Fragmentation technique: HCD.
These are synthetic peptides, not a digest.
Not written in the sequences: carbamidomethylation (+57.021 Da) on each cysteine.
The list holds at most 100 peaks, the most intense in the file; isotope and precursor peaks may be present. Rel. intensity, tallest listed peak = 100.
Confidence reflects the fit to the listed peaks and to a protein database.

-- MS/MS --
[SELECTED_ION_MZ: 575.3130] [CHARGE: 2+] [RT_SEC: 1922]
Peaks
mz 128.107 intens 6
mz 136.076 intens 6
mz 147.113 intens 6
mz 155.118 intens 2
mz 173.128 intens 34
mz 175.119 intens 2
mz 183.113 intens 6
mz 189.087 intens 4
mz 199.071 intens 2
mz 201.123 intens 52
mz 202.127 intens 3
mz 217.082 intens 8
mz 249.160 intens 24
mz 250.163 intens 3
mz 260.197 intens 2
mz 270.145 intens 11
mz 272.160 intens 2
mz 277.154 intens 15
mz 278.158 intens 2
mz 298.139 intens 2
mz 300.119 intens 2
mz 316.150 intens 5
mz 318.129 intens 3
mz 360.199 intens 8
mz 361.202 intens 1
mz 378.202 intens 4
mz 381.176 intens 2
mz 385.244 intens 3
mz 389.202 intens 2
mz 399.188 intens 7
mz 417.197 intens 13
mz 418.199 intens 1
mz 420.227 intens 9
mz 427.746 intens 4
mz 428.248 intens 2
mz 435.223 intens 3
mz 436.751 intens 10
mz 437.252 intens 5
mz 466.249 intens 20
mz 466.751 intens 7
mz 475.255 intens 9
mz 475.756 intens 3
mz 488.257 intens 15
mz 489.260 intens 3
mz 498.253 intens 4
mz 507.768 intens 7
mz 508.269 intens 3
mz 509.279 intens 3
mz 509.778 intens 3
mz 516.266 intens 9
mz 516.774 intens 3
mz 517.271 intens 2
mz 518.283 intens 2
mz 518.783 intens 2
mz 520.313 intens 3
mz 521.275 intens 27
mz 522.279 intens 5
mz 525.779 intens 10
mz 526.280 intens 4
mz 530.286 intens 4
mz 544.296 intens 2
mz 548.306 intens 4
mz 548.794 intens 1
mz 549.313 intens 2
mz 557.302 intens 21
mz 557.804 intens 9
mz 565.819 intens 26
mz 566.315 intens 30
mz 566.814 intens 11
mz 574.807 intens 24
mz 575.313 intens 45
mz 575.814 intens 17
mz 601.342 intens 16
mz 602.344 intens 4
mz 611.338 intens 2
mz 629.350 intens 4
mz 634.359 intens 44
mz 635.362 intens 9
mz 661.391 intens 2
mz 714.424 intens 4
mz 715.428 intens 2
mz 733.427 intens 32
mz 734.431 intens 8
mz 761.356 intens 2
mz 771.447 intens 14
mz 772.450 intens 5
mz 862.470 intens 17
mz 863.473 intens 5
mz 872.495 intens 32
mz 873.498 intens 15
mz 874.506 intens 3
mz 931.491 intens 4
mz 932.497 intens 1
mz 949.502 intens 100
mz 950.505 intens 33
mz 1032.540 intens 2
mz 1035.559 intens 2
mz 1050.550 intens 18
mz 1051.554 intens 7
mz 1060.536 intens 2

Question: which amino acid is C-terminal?
Lysine, symbol K.

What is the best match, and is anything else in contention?
VTSEVLTCIK
ID confidence: secure, 99%

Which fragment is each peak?
147.11 y1; 260.20 y2; 420.23 y3; 521.28 y4; 634.36 y5; 733.43 y6; 862.47 y7; 949.50 y8; 475.26 y8^2; 1050.55 y9; 525.78 y9^2; 201.12 b2; 417.20 b4; 516.27 b5; 629.35 b6; 931.49 y8-H2O; 466.25 y8-H2O^2; 1032.54 y9-H2O; 183.11 b2-H2O; 270.15 b3-H2O; 399.19 b4-H2O; 498.25 b5-H2O; 611.34 b6-H2O; 173.13 a2; 389.20 a4; 575.31 prec^2; 189.09 internal-TS; 199.07 internal-SE-H2O; 217.08 internal-SE; 298.14 internal-SEV-H2O; 300.12 internal-TSE-H2O; 316.15 internal-SEV; 318.13 internal-TSE; 202.13 b2 13C; 418.20 b4 13C; 466.75 y8-H2O^2 13C; 475.76 y8^2 13C; 517.27 b5 13C; 522.28 y4 13C; 526.28 y9^2 13C; 575.81 prec^2 13C; 635.36 y5 13C; 734.43 y6 13C; 863.47 y7 13C; 932.50 y8-H2O 13C; 950.51 y8 13C; 1051.55 y9 13C
Probably co-isolated: LYTGLIQGQR [z=2] - 175.12 y1; 277.15 b2; 360.20 y3; 378.20 b3; 435.22 b4; 488.26 y4; 548.31 b5; 601.34 y5; 661.39 b6; 714.42 y6; 771.45 y7; 872.50 y8; 1035.56 y9